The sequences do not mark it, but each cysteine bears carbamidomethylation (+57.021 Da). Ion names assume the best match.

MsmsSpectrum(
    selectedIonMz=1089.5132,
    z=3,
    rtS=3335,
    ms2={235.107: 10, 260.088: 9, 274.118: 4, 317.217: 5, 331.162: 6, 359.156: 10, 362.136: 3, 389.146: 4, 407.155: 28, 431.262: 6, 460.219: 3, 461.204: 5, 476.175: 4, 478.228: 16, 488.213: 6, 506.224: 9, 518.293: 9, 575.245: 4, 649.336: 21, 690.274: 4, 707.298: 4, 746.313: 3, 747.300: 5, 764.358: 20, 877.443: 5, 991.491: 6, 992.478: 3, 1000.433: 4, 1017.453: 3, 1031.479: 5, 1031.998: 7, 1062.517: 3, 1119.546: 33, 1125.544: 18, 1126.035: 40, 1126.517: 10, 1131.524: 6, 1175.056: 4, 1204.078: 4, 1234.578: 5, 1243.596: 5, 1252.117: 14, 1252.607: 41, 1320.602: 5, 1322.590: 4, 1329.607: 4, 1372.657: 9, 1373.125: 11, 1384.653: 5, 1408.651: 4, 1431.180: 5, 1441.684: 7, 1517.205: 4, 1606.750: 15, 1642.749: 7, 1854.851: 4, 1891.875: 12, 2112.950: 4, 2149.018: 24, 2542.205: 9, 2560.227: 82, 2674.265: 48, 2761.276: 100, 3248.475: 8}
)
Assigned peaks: b2 235.107, internal-SGD 260.088, b3-H2O 274.118, y3 317.217, internal-SGDV 359.156, b4-H2O 389.146, b4 407.155, y4 431.262, a5 478.228, b5-H2O 488.213, b5 506.224, y5 518.293, b6-H2O 575.245, y6 649.336, b7-NH3 690.274, b7 707.298, b8-H2O 746.313, b8-NH3 747.300, y7 764.358, y8 877.443, y9 991.491, b11-NH3 1000.433, b11 1017.453, y10 1062.517, y11 1119.546, y22(2+) 1125.544, y23(2+) 1175.056, y12 1234.578, y25(2+) 1252.117, y28-NH3(2+) 1372.657, y14 1408.651, y16 1606.750, y18 1891.875, y21 2149.018, y26-H2O 2542.205, y26 2560.227, y27 2674.265, y28 2761.276
Rank 1: FSGDVSNGPGVTSGLREPTSSDGANIDMSNIGK
P(correct): 99%
Mass error: +0.6 ppm
Species: Sordaria macrospora
Measured neutral mass: 3265.518 Da
Stretches of unproven order: F1-S2, G3-D4, P9-G10, S13-L15, R16-E17, P18-T19, I31-K33

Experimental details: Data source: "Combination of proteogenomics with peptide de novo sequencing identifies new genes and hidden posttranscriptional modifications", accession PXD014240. Sample origin: Sordaria macrospora. Conditions of this sample: strain: R19027 (wild type); genotype: wild type; genome: PRJNA391581; material: mycelium; time: 7 days; medium: BMM liquid medium; method: trypsin digestion, pH 8. The protein sample was treated with trypsin for digestion.